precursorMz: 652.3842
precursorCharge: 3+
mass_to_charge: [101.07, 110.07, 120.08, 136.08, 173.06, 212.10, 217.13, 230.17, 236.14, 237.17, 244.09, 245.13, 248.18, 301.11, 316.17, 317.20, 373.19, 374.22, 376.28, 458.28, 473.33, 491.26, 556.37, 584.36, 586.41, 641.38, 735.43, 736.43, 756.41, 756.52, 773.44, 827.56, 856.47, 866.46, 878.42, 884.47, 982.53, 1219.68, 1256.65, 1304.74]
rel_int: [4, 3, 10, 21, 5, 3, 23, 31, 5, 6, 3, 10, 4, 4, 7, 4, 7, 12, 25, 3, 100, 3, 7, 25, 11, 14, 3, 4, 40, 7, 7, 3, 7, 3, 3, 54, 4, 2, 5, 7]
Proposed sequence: [TMT6plex]-SGPLGDQPFAGLLPK[TMT6plex] (confidence 0.99)
Chemical formula: C85[13C]8H149N19[15N]2O24; Bonds covered: 12 of 14; Protein match: Mitochondrial mRNA pseudouridine synthase RPUSD3 (RPUSD3, Q6P087)
Assignments: 101.07 imm Q | 120.08 imm F | 173.06 int GD | 217.13 int PF-CO | 230.17 tag ion | 237.17 y2++ | 244.09 int DQ | 245.13 int PF | 301.11 int GDQ | 316.17 int PFA | 317.20 b1 | 373.19 int QPF | 374.22 b2 | 376.28 y1 | 473.33 y2 | 556.37 a4 | 584.36 b4 | 586.41 y3 | 641.38 b5 | 756.41 b6 | 756.52 y5 | 827.56 y6 | 856.47 a7 | 866.46 b7-H2O | 884.47 b7 | 1256.65 b11

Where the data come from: Sample from Homo sapiens. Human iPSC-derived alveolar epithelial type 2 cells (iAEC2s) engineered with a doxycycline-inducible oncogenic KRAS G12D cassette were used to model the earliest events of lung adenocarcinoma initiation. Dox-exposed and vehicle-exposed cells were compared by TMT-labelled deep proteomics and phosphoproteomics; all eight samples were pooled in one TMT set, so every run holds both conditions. The enzyme used for digestion was trypsin. Spectra from Q Exactive HF-X. The software merged each recognised isotope cluster into one peak at charge 1.